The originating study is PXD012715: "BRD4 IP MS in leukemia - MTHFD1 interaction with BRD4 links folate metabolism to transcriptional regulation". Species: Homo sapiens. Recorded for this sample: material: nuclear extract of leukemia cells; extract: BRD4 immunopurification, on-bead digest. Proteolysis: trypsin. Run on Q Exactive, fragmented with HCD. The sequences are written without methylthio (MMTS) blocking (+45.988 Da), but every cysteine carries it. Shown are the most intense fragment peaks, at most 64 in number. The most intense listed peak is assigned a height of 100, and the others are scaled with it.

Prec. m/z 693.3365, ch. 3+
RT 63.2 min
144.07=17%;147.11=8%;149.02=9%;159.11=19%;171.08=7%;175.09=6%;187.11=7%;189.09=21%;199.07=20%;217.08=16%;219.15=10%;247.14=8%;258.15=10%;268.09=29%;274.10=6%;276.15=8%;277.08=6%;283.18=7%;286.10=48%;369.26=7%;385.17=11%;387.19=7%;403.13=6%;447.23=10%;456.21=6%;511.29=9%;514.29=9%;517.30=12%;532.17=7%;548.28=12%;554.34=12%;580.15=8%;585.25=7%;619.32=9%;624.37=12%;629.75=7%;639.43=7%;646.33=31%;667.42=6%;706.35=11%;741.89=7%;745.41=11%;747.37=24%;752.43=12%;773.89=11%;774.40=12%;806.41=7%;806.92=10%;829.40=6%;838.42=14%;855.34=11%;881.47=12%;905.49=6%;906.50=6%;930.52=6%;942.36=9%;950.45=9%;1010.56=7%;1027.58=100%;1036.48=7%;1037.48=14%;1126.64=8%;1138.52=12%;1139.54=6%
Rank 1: DTSVEGSEM[+15.9949]VPGKVELQEK
Estimated confidence: high
Formula: C86H144N22O35S | Precursor error: -0.4 ppm | Explained intensity: 55% | Bond coverage: 10 of 18 | From protein: Regulator of chromosome condensation (RCC1, P18754) | Residues: 102-120 | Species: Homo sapiens | Neutral mass: 2076.988 Da | Order taken from the database: D1-T2, S3-V4, G6-M9, G12-K13, V14-E15, L16-Q17
Peak labels: 147.11 (y1); 276.15 (y2); 517.30 (y4); 745.41 (y6); 930.52 (y8); 1027.58 (y9); 514.29 (y9++); 1126.64 (y10); 773.89 (y14++); 838.42 (y15++); 217.08 (b2); 258.15 (y2-H2O); 387.19 (y3-NH3); 1010.56 (y9-NH3); 741.89 (y14-CH4SO++); 806.41 (y15-CH4SO++); 829.40 (y15-H2O++); 199.07 (b2-H2O); 286.10 (b3-H2O); 385.17 (b4-H2O); 189.09 (a2); 159.11 (internal SV-CO); 187.11 (internal SV); 274.10 (internal EGS); 277.08 (internal EM[+15.9949]); 283.18 (internal PGK); 511.29 (internal PGKVE); 624.37 (internal PGKVEL); 774.40 (y14++ iso1); 806.92 (y15-CH4SO++ iso1)